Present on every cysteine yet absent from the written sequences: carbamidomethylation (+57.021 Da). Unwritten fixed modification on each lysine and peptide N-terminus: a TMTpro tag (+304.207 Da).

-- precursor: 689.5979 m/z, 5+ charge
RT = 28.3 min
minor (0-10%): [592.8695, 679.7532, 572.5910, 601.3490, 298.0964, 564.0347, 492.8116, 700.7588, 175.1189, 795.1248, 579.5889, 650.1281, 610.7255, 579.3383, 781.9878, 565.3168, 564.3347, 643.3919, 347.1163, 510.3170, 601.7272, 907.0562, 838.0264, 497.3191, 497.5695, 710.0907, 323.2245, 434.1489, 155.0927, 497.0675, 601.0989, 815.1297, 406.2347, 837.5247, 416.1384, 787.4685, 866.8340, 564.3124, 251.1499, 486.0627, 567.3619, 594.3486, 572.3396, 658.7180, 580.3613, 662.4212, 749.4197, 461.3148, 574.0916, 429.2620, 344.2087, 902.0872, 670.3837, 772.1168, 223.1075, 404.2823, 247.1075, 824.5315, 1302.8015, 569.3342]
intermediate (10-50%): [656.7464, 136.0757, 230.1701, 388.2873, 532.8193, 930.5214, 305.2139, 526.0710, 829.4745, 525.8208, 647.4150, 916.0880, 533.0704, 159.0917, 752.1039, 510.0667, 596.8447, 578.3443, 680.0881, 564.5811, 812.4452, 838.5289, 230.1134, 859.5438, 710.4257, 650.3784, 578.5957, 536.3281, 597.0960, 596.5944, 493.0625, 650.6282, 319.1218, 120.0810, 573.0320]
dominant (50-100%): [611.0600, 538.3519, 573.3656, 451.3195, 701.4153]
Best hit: RPELGITLTKLHCWSLTQYSK, 0.99
Chemical formula: C138[13C]21H258N34[15N]6O41S
Monoisotopic mass: 3442.9581 Da
Bonds covered: 16 of 20
Protein's organism: Mus musculus
Interpreted peaks:
- imm Y, 136.0757
- imm W, 159.0917
- int. TQ, 230.1134
- int. LH, 251.1499
- int. HC, 298.0964
- whole tag, 305.2139
- int. CW-CO, 319.1218
- b3^2, 344.2087
- int. CW, 347.1163
- y4-H2O^2, 406.2347
- int. CWS-H2O, 416.1384
- b5^2, 429.2620
- int. CWS, 434.1489
- y1, 451.3195
- b1, 461.3148
- b7^2, 536.3281
- y2, 538.3519
- b10^3, 573.3656
- b8^2, 592.8695
- b11^3, 611.0600
- b9^2, 643.3919
- b12^3, 656.7464
- b3-NH3, 670.3837
- y3, 701.4153
- b13^3, 710.0907
- b13^3 M+1, 710.4257
- b14^3, 772.1168
- y4-NH3, 812.4452
- y4, 829.4745
- b10^2, 859.5438
- b11^2, 916.0880
- y5, 930.5214

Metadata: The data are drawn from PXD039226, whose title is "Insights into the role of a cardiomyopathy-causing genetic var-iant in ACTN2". The specimen is from Mus musculus. Sample conditions: strain: C57BL/6J; material: embryonic heart ventricle; time: embryonic day 15.5; multiplexed genotypes: wild type and homozygous Actn2 p.Met228Thr (6 each). Proteins were digested with trypsin. The mass spectrometer used for acquisition was Q Exactive HF.